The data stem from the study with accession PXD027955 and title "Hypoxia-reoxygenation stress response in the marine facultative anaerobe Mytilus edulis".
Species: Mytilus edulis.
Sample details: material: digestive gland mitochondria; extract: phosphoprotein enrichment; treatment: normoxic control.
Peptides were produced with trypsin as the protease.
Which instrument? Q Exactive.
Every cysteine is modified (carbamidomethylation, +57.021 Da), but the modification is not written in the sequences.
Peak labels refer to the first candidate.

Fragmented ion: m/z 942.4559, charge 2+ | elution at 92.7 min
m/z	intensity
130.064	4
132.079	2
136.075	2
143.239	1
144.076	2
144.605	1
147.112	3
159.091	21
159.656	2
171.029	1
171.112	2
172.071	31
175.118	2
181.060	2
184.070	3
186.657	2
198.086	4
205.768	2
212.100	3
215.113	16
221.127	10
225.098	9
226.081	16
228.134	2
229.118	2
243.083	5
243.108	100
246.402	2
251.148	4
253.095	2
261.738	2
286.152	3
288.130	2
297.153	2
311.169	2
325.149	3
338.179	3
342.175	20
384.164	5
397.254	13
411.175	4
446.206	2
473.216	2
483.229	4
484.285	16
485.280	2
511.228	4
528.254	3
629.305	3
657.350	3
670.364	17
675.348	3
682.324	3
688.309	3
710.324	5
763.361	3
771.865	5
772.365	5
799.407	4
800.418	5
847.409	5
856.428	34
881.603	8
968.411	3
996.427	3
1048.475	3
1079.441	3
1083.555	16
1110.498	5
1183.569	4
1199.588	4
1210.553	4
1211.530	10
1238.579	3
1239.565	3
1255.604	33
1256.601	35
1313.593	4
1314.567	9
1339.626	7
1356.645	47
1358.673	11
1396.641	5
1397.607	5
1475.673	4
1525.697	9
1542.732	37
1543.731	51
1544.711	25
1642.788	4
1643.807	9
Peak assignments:
- y1, 147.112
- y3, 397.254
- y4, 484.285
- y5, 670.364
- y6, 799.407
- y7, 856.428
- y9, 1083.555
- y11, 1255.604
- y12, 1356.645
- y13, 1542.732
- y13++, 771.865
- b2, 172.071
- b3, 243.108
- b4, 342.175
- b5, 528.254
- b6, 629.305
- y11-NH3, 1238.579
- y12-NH3, 1339.626
- y13-NH3, 1525.697
- y13-NH3++, 763.361
- b3-H2O, 225.098
- b3-NH3, 226.081
- b4-NH3, 325.149
- b5-NH3, 511.228
- a2, 144.076
- a3, 215.113
- int. AV, 171.112
- int. NI, 228.134
- int. HL, 251.148
- int. VW, 286.152
- int. SHL, 338.179
- int. WSH, 411.175
- imm(W), 159.091
- y13++ M+1, 772.365
- y11 M+1, 1256.601
- y13 M+1, 1543.731
Peptide call: NGAVWTGDNIGEWSHLK
Conf.: very high, 99%
Formula: C84H122N24O26 | Precursor error: +0.6 ppm | Bond coverage: 12 of 16 | Source protein: Glucosidase II subunit alpha (MEDL_10364, A0A8S3QER1) | Location: 582-598 | Taxon: Mytilus edulis